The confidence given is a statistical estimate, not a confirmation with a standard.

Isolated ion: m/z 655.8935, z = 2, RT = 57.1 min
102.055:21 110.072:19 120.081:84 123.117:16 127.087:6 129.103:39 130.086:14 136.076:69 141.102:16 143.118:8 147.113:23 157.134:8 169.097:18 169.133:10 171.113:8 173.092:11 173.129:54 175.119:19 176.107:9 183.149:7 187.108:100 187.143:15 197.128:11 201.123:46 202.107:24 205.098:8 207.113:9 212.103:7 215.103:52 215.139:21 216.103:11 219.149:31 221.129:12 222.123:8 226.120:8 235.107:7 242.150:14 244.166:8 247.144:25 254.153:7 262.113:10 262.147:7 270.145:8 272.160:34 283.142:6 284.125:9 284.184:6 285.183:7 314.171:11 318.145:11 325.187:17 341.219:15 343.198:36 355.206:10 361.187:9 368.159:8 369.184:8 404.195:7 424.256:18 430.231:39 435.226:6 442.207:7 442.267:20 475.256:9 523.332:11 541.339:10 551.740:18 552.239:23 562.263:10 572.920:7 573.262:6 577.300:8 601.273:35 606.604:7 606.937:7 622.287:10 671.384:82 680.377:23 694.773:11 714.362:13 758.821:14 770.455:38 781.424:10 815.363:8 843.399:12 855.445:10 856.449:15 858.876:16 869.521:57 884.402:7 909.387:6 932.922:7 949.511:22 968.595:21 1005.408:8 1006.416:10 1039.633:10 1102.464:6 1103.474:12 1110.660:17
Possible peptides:
#1 TVAAVVVPGTQLR, 0.99
PTMs: none
Theoretical neutral mass: 1309.7718 Da
Bond coverage: 7 of 12
Protein match: Arrestin-like N-terminal domain-containing protein (Esi_0309_0039, D7FWP5)
Neutral mass: 1309.772 Da
Annotated peaks:
175.12 y1 +R
671.38 y6
770.46 y7 +V
869.52 y8 +V
968.60 y9 +V
1039.63 y10 +A
1110.66 y11 +A
201.12 b2 +TV
272.16 b3 +A
343.20 b4 +A
442.27 b5 +V
541.34 b6 +V
254.15 b3-H2O
325.19 b4-H2O
424.26 b5-H2O
173.13 a2
244.17 a3
242.15 int VAA
341.22 int VAAV

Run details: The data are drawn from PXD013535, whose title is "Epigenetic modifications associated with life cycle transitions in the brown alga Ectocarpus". Organism: Ectocarpus siliculosus. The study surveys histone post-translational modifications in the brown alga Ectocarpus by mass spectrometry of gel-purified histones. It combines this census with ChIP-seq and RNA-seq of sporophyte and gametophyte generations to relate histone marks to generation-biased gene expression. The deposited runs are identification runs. The proteins underwent trypsin digestion. Instrument: Q Exactive HF-X; fragmentation: HCD.